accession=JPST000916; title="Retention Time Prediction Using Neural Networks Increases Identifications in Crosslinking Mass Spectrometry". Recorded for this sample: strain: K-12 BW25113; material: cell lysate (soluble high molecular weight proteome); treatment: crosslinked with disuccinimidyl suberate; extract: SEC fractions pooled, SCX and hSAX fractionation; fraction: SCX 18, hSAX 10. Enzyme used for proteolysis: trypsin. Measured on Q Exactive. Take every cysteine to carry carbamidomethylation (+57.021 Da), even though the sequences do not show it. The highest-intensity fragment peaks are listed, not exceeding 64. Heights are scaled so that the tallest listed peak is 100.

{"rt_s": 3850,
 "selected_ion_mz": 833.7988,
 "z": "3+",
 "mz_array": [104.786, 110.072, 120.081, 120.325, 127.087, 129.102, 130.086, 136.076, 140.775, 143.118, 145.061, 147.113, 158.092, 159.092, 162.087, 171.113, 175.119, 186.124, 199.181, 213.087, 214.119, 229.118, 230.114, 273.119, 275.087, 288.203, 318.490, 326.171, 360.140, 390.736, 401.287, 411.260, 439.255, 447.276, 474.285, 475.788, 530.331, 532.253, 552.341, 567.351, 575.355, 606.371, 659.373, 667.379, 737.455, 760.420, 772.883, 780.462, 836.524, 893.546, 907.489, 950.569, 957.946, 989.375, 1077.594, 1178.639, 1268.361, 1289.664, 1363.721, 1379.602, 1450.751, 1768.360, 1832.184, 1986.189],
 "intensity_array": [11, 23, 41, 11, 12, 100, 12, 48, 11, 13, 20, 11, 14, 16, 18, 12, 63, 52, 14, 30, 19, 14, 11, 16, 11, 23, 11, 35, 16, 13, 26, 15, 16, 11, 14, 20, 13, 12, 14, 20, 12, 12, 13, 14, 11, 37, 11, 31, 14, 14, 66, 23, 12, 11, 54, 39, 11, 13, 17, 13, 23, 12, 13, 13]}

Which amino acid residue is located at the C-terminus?
Arginine (R).

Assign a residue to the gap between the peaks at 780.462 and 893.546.
The match is leucine or isoleucine (L/I): gap 113.084, residue mass 113.084.

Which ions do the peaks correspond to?
imm F (120.081) | internal IG-CO (143.118) | internal SG (145.061) | y1-NH3 (158.092) | internal IG (171.113) | y1 (175.119) | a2 (186.124) | internal PD (213.087) | b2 (214.119) | internal DI (229.118) | internal QT (230.114) | internal SGQ (273.119) | y2 (288.203) | internal PDI (326.171) | internal TEE (360.140) | b7²⁺ (390.736) | y3 (401.287) | internal PDIL (439.255) | b8²⁺ (447.276) | b9²⁺ (475.788) | y4 (530.331) | internal PDILI (552.341) | y5 (659.373) | b6 (667.379) | y6 (760.420) | b7 (780.462) | b8 (893.546) | y7 (907.489) | b9 (950.569) | y9 (1077.594) | y10 (1178.639) | y11-NH3 (1289.664) | y12 (1363.721) | y13 (1450.751)

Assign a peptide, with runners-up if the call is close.
  NVKPDILIGVSGQTGLFTEEIIR (confidence 0.99)